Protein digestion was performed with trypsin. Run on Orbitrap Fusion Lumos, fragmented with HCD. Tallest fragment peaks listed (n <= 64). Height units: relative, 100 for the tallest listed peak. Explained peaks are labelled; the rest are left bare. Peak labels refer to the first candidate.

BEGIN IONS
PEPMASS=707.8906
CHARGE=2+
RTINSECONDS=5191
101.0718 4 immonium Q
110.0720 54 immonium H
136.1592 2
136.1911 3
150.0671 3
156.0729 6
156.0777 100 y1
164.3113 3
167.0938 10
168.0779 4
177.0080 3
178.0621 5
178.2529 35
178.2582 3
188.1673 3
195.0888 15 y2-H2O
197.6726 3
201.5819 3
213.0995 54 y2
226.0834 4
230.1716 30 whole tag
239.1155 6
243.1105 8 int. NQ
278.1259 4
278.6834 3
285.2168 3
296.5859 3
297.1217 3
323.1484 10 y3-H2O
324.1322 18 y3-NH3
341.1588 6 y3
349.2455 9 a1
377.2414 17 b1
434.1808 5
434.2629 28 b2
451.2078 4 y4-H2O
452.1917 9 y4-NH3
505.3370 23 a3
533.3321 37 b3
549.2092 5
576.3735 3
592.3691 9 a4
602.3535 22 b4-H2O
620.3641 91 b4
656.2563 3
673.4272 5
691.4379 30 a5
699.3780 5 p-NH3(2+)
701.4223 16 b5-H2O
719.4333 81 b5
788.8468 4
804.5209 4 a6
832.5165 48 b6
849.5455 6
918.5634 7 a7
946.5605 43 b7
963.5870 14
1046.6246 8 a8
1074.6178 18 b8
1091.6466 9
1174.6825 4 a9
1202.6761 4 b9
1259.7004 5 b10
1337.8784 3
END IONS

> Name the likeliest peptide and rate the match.
[TMT6plex]-FGVSVLNQQGH (very high, 99%)

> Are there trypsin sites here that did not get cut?
No.